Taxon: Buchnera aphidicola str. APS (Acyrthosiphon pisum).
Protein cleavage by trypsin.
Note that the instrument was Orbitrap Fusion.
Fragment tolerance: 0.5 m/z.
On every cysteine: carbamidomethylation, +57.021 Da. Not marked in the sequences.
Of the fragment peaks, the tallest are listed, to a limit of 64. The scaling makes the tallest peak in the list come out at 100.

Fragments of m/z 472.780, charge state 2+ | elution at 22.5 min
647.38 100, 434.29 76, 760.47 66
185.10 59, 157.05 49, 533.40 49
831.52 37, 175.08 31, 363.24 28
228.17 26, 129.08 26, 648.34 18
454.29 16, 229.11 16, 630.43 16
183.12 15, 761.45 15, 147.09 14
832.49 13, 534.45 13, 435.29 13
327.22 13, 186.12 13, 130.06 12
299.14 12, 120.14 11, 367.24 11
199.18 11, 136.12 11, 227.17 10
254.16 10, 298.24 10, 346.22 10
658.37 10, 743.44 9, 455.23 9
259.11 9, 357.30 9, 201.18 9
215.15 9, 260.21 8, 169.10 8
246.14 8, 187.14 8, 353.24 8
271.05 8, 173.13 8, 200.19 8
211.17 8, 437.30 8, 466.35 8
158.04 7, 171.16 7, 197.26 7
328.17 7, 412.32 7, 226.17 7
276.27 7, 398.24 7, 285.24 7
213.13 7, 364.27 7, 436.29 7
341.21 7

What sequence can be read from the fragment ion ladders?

Converting the precursor at m/z 472.780 (2+) to neutral mass gives 943.545 Da.

y ions in order from the C-terminus, measured from water plus a proton (19.018):
y1 175.08: +156.06 = R
y2 276.27: +101.19 = T
y3 363.24: +86.97 = S
y4 434.29: +71.05 = A
y5 533.40: +99.11 = V
y6 647.38: +113.98 = N
y7 760.47: +113.09 = L/I
y8 831.52: +71.05 = A
Mass difference, last y ion to MH+: 113.03 = L/I

In the b series, reading runs from the N-terminus and begins at a proton (1.007):
b2 185.10: +184.09 = a mass that would fit A + L/I, or P + S
b3 298.24: +113.14 = L/I
b4 412.32: +114.08 = N

The spectrum matches LALNVASTR, whose calculated mass is 943.545 Da. Telling L from I takes more than these masses.

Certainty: 99%
Marked peaks:
- 175.08: y1
- 276.27: y2
- 363.24: y3
- 434.29: y4
- 533.40: y5
- 647.38: y6
- 760.47: y7
- 831.52: y8
- 185.10: b2
- 298.24: b3
- 412.32: b4
- 346.22: y3-NH3
- 743.44: y7-NH3
- 157.05: a2 or y1-H2O
- 364.27: y3 isotope
- 435.29: y4 isotope
- 534.45: y5 isotope
- 648.34: y6 isotope
- 761.45: y7 isotope
- 832.49: y8 isotope